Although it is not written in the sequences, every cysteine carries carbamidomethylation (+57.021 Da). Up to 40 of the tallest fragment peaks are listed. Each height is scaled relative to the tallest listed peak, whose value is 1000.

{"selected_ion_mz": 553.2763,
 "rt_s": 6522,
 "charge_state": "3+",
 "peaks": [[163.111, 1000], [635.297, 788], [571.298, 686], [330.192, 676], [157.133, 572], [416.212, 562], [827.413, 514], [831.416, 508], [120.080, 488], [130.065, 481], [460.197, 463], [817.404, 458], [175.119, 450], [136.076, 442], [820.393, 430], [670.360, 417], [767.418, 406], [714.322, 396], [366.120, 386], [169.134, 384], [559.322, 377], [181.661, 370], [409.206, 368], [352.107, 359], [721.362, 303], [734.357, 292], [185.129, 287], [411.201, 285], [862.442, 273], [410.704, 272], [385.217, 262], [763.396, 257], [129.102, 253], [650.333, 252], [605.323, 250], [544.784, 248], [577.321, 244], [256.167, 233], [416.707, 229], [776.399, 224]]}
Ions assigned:
175.119 → y1 +R
635.297 → y6
734.357 → y7 +V
831.416 → y8 +P
416.212 → y8^2
714.322 → b8
827.413 → b9 +L
571.298 → y6-CH4SO
670.360 → y7-CH4SO
767.418 → y8-CH4SO
Proposed sequence: GPGQM[Oxidation]LGGLPVGQM[Oxidation]GAR (90%)
Bonds covered: 5 of 16 | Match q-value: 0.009 | Precursor neutral mass: 1656.807 Da | Residues the ladder does not order: G1-G8, G12-A16

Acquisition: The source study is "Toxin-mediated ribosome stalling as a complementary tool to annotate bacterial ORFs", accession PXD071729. Derived from Mycobacterium tuberculosis H37Rv. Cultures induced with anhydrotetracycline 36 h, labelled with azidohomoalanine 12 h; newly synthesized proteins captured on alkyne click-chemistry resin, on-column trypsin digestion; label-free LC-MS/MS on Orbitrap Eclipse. Digest: trypsin. Instrument | Orbitrap Eclipse.